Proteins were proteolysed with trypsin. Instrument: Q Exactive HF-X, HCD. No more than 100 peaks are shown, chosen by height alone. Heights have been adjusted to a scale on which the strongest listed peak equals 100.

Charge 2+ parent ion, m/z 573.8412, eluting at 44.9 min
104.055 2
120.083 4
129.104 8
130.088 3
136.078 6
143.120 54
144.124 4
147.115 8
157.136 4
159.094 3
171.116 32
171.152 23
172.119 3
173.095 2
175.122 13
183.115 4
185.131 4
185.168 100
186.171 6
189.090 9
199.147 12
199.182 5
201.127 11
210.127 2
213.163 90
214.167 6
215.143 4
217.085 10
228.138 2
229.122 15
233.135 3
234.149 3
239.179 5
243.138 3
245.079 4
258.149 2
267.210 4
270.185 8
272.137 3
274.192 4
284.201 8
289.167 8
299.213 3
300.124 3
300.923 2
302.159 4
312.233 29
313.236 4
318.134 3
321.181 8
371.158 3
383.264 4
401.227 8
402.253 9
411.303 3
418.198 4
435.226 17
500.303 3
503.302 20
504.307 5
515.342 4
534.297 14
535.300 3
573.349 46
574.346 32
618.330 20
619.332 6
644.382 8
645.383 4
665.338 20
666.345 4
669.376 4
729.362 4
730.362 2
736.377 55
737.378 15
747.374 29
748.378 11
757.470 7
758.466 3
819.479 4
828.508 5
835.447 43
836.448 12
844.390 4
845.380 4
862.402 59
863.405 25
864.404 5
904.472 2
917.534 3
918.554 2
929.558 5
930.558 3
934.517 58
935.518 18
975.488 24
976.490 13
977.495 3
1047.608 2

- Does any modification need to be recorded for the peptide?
  No modifications to list.

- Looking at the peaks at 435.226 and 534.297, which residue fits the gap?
  The step is 99.071; valine (V) has residue mass 99.068 and matches it.

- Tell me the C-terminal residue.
  Lysine, written K.

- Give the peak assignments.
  [(147.115, "y1"), (234.149, "y2"), (321.181, "y3"), (435.226, "y4"), (534.297, "y5"), (665.338, "y6"), (736.377, "y7"), (835.447, "y8"), (934.517, "y9"), (1047.608, "y10"), (213.163, "b2"), (312.233, "b3"), (411.303, "b4"), (129.104, "y1-H2O"), (130.088, "y1-NH3"), (418.198, "y4-NH3"), (185.168, "a2"), (171.152, "int VV-CO"), (199.147, "int VV"), (270.185, "int VVA"), (302.159, "int VAM"), (401.227, "int VVAM"), (104.055, "imm(M)"), (186.171, "a2 iso1"), (214.167, "b2 iso1"), (313.236, "b3 iso1"), (535.300, "y5 iso1"), (666.345, "y6 iso1"), (737.378, "y7 iso1"), (836.448, "y8 iso1"), (935.518, "y9 iso1")]

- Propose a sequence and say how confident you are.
  VIVVAMVNSSK [99%]
Further peaks fit a co-eluting peptide: GLLDEDTLNR/2 at m/z 573.30, with b2 171.116, y1 175.122, b3 284.201, y2 289.167, y3 402.253, y4 503.302, y5 618.330, y6 747.374, y7 862.402, y8 975.488